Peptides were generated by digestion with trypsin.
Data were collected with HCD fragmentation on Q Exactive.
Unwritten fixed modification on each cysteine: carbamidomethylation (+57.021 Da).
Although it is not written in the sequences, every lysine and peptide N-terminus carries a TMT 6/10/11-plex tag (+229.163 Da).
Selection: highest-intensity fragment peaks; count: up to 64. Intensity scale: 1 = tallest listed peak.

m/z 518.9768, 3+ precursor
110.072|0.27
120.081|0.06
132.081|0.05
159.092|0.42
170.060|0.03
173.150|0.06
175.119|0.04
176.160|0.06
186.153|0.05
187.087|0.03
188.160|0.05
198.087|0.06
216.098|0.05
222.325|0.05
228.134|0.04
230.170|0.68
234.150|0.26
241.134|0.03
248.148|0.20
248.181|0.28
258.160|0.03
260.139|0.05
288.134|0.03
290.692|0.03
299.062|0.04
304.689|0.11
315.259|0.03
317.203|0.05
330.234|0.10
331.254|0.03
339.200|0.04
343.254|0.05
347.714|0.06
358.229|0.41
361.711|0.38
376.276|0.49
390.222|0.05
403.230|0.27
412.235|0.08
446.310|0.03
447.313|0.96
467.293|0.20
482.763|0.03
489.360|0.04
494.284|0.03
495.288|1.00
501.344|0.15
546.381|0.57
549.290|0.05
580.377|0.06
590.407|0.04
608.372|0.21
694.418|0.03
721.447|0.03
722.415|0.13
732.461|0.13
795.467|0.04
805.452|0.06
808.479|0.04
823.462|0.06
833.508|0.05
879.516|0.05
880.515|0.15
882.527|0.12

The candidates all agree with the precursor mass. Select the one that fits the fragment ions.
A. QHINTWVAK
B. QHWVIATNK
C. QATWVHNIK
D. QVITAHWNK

A, i.e. QHINTWVAK. b and y ions with a match: 14 for A, 4 for B, 3 for C and 3 for D.

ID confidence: 99%
Peak labels: b2 at 495.29; y2 at 447.31; cleaved tag at 230.17; y3 at 546.38; y1 at 376.28; imm W at 159.09; b1 at 358.23; b4^2 at 361.71; imm H at 110.07; b5-H2O^2 at 403.23; b3 at 608.37; b2^2 at 248.15; a2 at 467.29; b4 at 722.42; y4 at 732.46; b3^2 at 304.69; a1 at 330.23; b5^2 at 412.24; internal NT-H2O at 198.09; b5-H2O at 805.45; a3 at 580.38; b5 at 823.46; y5 at 833.51; internal TW-CO at 260.14; internal NT at 216.10; a5 at 795.47; internal IN at 228.13; internal TW at 288.13; a4 at 694.42